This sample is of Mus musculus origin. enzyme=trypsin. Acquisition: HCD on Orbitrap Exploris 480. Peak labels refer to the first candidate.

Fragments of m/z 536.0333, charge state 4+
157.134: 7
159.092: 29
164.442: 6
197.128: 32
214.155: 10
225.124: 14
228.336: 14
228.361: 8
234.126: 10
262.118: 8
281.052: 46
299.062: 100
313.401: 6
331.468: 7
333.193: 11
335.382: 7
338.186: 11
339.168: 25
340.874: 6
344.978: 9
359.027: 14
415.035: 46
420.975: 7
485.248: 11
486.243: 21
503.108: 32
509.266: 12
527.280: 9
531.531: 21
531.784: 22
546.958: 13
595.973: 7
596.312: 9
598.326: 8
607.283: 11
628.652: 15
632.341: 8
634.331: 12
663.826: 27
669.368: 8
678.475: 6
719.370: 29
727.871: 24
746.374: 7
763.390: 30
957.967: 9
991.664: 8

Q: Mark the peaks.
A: 333.193 [y2], 632.341 [y5], 719.370 [y6], 607.283 [y10²⁺], 663.826 [y11²⁺], 727.871 [y12²⁺], 763.390 [y13²⁺], 509.266 [y13³⁺], 546.958 [y14³⁺], 595.973 [y15³⁺], 225.124 [b2-NH3], 338.186 [b3-H2O], 339.168 [b3-NH3], 485.248 [b4-H2O], 669.368 [b6-H2O], 214.155 [a2], 531.531 [precursor-H2O⁴⁺], 531.784 [precursor-NH3⁴⁺], 234.126 [int NF-CO], 262.118 [int NF], 159.092 [imm W], 596.312 [y15³⁺ M+1]

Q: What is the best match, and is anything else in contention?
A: QLNFLAKLNENHSGELWK, 0.99

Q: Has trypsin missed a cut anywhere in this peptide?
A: 1 missed: after K7.

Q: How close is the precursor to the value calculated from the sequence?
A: The m/z calculates to 536.0339, so the error is -1.1 ppm.

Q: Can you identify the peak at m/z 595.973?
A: m/z 595.973 is identified as y15³⁺, representing the last 15 residues (FLAKLNENHSGELWK), charge 3+.